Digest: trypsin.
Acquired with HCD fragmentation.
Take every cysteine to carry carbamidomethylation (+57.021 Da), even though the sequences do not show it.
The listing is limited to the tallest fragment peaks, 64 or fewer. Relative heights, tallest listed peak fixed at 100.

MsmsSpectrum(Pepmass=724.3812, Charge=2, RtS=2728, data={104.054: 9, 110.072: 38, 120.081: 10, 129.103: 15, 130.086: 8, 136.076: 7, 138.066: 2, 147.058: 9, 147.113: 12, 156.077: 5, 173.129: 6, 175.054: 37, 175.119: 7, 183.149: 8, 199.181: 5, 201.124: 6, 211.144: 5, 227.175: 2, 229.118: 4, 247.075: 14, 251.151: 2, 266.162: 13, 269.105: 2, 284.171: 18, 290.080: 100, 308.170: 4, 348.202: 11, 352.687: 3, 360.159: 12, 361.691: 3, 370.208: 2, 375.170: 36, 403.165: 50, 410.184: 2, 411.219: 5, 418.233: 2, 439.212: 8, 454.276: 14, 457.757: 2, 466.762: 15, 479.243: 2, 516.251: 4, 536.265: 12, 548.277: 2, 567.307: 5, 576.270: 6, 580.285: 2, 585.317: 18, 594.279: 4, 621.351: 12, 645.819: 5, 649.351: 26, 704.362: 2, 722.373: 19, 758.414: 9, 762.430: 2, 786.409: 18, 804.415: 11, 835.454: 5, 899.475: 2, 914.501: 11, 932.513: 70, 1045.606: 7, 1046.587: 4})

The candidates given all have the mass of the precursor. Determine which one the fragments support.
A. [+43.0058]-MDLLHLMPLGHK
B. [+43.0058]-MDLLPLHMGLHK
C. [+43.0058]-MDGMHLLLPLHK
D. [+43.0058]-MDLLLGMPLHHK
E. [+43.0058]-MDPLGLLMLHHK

Answer: B

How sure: 0.99
Fragment assignments:
ion	m/z
M immonium	104.054
H immonium	110.072
y1-H2O	129.103
y1-NH3	130.086
a1	147.058
y1	147.113
b1	175.054
int. LP-CO	183.149
int. LL-CO	199.181
int. DL-CO	201.124
int. LP	211.144
int. LL	227.175
int. DL	229.118
int. LH	251.151
y2-H2O	266.162
int. HM	269.105
y2	284.171
b2	290.080
int. GLH	308.170
int. PLH	348.202
y6^2	361.691
a3	375.170
b3	403.165
y7^2	418.233
int. LHMG	439.212
y4	454.276
y8^2	466.762
int. PLHM	479.243
b4	516.251
int. PLHMG	536.265
y5	585.317
int. PLHMGL	649.351
y6	722.373
y7	835.454
y8	932.513
y9	1045.606